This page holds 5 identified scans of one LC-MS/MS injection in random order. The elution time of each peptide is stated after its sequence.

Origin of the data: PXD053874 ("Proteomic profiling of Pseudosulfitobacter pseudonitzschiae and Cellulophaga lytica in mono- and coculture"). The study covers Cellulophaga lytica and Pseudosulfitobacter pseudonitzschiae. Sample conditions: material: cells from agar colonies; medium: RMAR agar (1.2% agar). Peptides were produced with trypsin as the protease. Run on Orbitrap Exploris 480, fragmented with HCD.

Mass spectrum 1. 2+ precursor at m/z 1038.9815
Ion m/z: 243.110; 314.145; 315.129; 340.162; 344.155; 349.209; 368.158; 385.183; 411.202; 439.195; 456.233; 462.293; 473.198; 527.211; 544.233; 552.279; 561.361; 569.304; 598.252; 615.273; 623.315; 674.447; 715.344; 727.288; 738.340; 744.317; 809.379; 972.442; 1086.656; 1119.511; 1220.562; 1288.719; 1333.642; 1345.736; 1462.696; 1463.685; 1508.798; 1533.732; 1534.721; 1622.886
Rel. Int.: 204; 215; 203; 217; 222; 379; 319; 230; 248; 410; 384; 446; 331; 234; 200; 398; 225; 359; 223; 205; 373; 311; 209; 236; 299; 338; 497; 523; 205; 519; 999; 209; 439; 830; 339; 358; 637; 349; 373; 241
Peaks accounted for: 623.315 = y6 | 738.340 = y7 | 809.379 = y8 | 972.442 = y9 | 1119.511 = y10 | 1220.562 = y11 | 1333.642 = y12 | 1462.696 = y13 | 1533.732 = y14 | 344.155 = b4 | 473.198 = b5 | 544.233 = b6 | 615.273 = b7 | 744.317 = b8 | 527.211 = b6-NH3 | 598.252 = b7-NH3 | 727.288 = b8-NH3 | 243.110 = internal GAN | 315.129 = internal ANE
Peptide matches:
1. TGANEAAEITFYADTNFGGK, 0.99
RT: 35.9 min

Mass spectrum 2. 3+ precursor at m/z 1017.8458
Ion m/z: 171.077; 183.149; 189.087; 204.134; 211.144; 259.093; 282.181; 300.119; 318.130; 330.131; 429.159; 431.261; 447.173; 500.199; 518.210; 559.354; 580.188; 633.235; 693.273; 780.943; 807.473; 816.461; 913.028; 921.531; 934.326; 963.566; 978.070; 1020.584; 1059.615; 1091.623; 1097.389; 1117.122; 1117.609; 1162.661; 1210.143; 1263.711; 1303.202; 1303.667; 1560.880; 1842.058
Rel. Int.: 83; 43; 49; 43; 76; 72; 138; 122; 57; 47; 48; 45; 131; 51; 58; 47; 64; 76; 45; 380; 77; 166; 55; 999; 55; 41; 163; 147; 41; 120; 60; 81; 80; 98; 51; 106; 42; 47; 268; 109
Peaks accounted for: 204.134 = y2 | 431.261 = y4 | 559.354 = y5 | 807.473 = y7 | 963.566 = y9 | 1020.584 = y10 | 1091.623 = y11 | 1162.661 = y12 | 1263.711 = y13 | 1560.880 = y16 | 780.943 = y16++ | 816.461 = y17++ | 1842.058 = y19 | 921.531 = y19++ | 978.070 = y20++ | 1059.615 = y21++ | 1117.122 = y22++ | 1210.143 = y24++ | 189.087 = b2 | 318.130 = b3 | 447.173 = b4 | 518.210 = b5 | 633.235 = b6 | 934.326 = b9 | 1097.389 = b10 | 913.028 = y19-NH3++ | 171.077 = b2-H2O | 300.119 = b3-H2O | 429.159 = b4-H2O | 500.199 = b5-H2O | 183.149 = internal IP-CO | 211.144 = internal IP | 259.093 = internal EE | 282.181 = internal PLA | 330.131 = internal EEA
Peptide matches:
1. STEEADGEDYIPLAPSLTAAGGVTFKNLGK, 0.99
RT: 39.5 min

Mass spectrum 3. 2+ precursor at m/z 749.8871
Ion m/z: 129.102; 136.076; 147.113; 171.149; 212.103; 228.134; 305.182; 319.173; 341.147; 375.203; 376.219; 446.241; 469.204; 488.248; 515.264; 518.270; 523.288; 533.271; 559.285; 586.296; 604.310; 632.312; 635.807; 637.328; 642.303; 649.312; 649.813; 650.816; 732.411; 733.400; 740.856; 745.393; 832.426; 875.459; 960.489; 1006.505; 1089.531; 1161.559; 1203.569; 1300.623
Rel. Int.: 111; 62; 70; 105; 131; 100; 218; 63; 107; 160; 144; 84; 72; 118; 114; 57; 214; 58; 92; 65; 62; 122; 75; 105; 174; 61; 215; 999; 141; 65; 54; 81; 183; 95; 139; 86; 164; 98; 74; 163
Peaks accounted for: 319.173 = y3 | 518.270 = y5 | 632.312 = y6 | 745.393 = y7 | 832.426 = y8 | 960.489 = y9 | 1089.531 = y10 | 1203.569 = y11 | 1300.623 = y12 | 650.816 = y12++ | 642.303 = y12-NH3++ | 171.149 = a2 | 212.103 = internal PN | 228.134 = internal LN | 341.147 = internal PNE | 469.204 = internal PNEQ
Peptide matches:
1. VVPNEQSLNQASGR, 0.99
RT: 16.3 min

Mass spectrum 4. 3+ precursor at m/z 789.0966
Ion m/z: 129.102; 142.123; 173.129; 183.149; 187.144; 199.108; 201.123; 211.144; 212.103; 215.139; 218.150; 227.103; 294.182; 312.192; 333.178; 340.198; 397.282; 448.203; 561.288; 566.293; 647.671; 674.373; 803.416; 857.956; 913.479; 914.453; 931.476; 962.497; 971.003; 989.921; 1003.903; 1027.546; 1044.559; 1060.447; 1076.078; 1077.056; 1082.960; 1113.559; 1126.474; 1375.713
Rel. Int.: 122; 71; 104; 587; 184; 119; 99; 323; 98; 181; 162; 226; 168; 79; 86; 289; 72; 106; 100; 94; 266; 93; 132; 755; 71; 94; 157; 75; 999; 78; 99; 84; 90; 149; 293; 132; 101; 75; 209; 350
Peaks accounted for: 218.150 = y2 | 333.178 = y3 | 448.203 = y4 | 561.288 = y5 | 674.373 = y6 | 803.416 = y7 | 931.476 = y8 | 1044.559 = y9 | 1375.713 = y12 | 857.956 = y15++ | 971.003 = y17++ | 1027.546 = y18++ | 1076.078 = y19++ | 215.139 = b2 | 312.192 = b3 | 129.102 = y1-H2O | 201.123 = y2-NH3 | 914.453 = y8-NH3 | 962.497 = y17-NH3++ | 294.182 = b3-H2O | 187.144 = a2 | 183.149 = internal PL-CO | 199.108 = internal TP | 211.144 = internal PL | 212.103 = internal PN | 227.103 = internal PE | 340.198 = internal PNK | 566.293 = internal PEPNK
Peptide matches:
1. LTPLPEPNKPAYIQELIDDAK, 0.99
RT: 38.1 min

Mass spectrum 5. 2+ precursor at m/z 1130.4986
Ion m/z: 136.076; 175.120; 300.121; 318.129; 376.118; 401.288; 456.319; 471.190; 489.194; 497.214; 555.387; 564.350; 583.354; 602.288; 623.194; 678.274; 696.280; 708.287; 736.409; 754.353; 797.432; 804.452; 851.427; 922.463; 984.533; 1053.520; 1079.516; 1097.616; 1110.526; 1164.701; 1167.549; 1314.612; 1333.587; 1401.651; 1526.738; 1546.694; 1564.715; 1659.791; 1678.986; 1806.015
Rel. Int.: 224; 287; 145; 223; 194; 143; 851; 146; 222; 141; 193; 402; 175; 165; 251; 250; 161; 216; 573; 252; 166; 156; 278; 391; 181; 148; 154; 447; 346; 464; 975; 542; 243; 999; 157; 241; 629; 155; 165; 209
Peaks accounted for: 175.120 = y1 | 401.288 = y3 | 564.350 = y4 | 736.409 = y6 | 851.427 = y7 | 922.463 = y8 | 1110.526 = y10 | 1167.549 = y11 | 1314.612 = y12 | 1401.651 = y13 | 1564.715 = y14 | 318.129 = b3 | 696.280 = b7 | 1546.694 = y14-H2O | 300.121 = b3-H2O | 678.274 = b7-H2O | 471.190 = internal SGYY | 136.076 = immonium Y
Peptide matches:
1. TTDASGYYSFGGMADGDYLIR, 0.99
RT: 39.8 min